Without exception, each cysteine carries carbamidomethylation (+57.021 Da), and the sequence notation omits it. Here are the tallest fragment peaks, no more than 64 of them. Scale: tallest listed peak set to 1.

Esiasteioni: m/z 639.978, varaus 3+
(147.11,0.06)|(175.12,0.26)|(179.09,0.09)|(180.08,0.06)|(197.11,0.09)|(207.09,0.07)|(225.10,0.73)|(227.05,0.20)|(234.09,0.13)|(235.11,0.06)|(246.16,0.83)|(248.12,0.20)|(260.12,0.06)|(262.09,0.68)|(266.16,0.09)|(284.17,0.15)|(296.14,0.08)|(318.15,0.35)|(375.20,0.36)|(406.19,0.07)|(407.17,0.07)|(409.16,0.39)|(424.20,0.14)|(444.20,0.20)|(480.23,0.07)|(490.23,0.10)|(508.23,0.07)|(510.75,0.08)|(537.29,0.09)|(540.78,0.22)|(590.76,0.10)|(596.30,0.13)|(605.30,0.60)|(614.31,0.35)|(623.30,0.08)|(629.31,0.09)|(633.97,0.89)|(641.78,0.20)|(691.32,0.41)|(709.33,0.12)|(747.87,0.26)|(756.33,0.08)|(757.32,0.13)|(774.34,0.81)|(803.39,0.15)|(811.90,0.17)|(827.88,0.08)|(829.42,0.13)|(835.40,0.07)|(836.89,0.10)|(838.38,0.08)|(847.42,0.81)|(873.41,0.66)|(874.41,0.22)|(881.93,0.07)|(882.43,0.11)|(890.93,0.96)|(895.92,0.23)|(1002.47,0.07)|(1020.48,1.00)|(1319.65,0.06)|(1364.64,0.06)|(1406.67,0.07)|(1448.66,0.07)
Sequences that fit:
1) HSAQIGDESFSIRDEAR | 0.99
Calculated monoisotopic mass: 1916.8977 Da | Neutral mass: 1916.912 Da | Order taken from the database: G6-D7, S9-R13
Annotated peaks:
- y16++, 890.93
- parent-H2O+++, 633.97
- y2, 246.16
- y15++, 847.42
- b2, 225.10
- y10++, 605.30
- y12++, 691.32
- y3, 375.20
- y1, 175.12
- y13++, 747.87
- y9++, 540.78
- y14++, 811.90
- y14-NH3++, 803.39
- b4, 424.20
- y7-NH3, 829.42
- y10-H2O++, 596.30
- b7, 709.33
- y16-NH3++, 882.43
- y4, 490.23
- b15++, 836.89
- y5-NH3, 629.31
- b5, 537.29
- a2, 197.11
- b3, 296.14
- b15-H2O++, 827.88
- y16-H2O++, 881.93
- b4-NH3, 407.17
- b2-H2O, 207.09
- b4-H2O, 406.19
- internal SF, 235.11

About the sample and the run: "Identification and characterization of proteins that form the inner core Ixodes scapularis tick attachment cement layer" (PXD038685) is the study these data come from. Species in the dataset: Ixodes scapularis and Oryctolagus cuniculus. Conditions of this sample: extract: urea protein extract, trypsin digest. Proteins were subjected to digestion with trypsin. Instrument = Q Exactive HF.